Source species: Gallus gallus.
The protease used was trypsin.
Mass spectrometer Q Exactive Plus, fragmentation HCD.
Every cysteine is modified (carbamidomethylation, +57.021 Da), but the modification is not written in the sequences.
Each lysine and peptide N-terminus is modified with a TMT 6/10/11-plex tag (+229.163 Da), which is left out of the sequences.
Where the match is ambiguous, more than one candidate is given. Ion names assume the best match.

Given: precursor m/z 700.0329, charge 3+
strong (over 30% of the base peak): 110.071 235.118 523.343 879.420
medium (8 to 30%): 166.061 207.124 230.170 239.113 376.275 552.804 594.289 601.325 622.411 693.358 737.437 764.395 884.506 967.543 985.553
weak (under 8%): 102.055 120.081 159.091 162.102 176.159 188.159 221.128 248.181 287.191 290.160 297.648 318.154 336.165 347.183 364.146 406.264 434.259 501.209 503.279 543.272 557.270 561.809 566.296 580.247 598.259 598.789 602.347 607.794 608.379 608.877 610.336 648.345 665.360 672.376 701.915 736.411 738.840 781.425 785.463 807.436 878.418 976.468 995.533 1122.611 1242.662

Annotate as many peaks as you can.
y(1)	376.275
y(2)	523.343
y(3)	622.411
y(4)	737.437
y(5)	884.506
y(6)	985.553
y(7)	1122.611
y(7)++	561.809
y(8)++	610.336
b(1)	287.191
b(2)	434.259
b(3)	594.289
b(4)	693.358
b(5)	764.395
b(6)	879.420
b(7)	976.468
b(8)++	557.270
b(9)++	607.794
b(11)++	738.840
y(6)-H2O	967.543
y(7)-H2O++	552.804
y(8)-H2O++	601.325
b(9)-H2O++	598.789
a(2)	406.264
a(3)	566.296
a(4)	665.360
int. PH-CO	207.124
int. PH	235.118
int. HT	239.113
int. PHT-H2O	318.154
int. PHT	336.165
int. HTFD	501.209
int. PHTFD	598.259
immonium H	110.071
immonium F	120.081
intact tag	230.170

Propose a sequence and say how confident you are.
GFCVADPHTFDVFK, probability 0.99